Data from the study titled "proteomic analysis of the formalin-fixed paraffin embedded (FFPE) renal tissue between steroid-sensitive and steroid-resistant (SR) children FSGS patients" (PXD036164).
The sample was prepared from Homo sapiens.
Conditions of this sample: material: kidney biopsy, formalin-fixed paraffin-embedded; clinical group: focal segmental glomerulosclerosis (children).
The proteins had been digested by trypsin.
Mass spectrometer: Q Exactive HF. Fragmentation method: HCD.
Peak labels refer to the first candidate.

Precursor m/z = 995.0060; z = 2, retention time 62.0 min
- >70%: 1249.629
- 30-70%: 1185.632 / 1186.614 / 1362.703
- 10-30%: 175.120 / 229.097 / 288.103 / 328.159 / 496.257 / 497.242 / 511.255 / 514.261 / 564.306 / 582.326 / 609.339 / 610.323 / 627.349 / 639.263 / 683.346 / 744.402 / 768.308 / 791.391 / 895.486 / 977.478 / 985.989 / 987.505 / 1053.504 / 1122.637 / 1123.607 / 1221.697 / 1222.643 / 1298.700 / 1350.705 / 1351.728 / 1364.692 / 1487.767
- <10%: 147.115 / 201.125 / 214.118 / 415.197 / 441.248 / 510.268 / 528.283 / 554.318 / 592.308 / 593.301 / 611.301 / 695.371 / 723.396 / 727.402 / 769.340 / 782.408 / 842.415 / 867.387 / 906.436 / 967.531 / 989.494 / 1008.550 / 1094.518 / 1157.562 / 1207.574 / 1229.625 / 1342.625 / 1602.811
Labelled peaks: 175.12 -> y1 +R; 683.35 -> y5; 782.41 -> y6 +V; 895.49 -> y7 +L; 1122.64 -> y9 +NL; 1221.70 -> y10 +V; 1487.77 -> y12 +HE; 744.40 -> y12++; 1602.81 -> y13 +D; 288.10 -> b2 +(ac)-MN; 639.26 -> b5 +VDH; 768.31 -> b6 +E; 1207.57 -> b10; 985.99 -> p-H2O++
Matches:
1. (ac)-MNVDHEVNLLVEEIHR, probability 99%
Calculated monoisotopic mass: 1987.9786 Da
Error: +9.5 ppm
Bonds covered: 10 of 15
Taxon: Homo sapiens
Stretches of unproven order: M1-N2, N8-L9, E12-H15